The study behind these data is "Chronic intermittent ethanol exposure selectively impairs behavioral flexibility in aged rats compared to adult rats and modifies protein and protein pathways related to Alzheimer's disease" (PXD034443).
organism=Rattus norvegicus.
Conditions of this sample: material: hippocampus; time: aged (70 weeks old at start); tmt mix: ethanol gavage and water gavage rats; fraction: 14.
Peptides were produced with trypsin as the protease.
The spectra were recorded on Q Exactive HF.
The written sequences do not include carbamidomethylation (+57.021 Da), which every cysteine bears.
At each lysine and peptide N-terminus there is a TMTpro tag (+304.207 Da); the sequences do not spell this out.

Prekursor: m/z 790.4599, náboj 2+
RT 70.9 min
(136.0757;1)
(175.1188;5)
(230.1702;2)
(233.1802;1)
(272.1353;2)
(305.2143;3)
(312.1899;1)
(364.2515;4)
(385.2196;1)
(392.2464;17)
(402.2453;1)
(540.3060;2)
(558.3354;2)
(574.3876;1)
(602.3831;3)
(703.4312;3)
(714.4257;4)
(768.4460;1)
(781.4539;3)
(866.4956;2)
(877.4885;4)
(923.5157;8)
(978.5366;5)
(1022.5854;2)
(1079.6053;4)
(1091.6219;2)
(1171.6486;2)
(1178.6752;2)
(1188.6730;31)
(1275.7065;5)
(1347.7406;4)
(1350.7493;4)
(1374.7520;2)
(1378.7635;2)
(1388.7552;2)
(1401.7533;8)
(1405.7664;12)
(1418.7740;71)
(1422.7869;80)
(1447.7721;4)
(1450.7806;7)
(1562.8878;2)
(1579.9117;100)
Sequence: SPLTYGVGVLNR
Confidence in the match: firm
Other possibilities: nothing close
Formula: C65[13C]7H119N17[15N]2O20
Calculated monoisotopic mass: 1578.9054 Da
Precursor error: -0.1 ppm
Bonds covered: 10 of 11
Precursor neutral mass: 1578.905 Da
Marked peaks:
mz,ion
175.1188,y1
402.2453,y3
558.3354,y5
714.4257,y7
877.4885,y8
978.5366,y9
1091.6219,y10
1188.6730,y11
392.2464,b1
602.3831,b3
703.4312,b4
866.4956,b5
923.5157,b6
1022.5854,b7
1079.6053,b8
1178.6752,b9
272.1353,y2-NH3
385.2196,y3-NH3
1171.6486,y11-NH3
364.2515,a1
574.3876,a3
781.4539,p-H2O 2+
1579.9117,p
312.1899,int. PLT
136.0757,imm. Y
305.2143,tag ion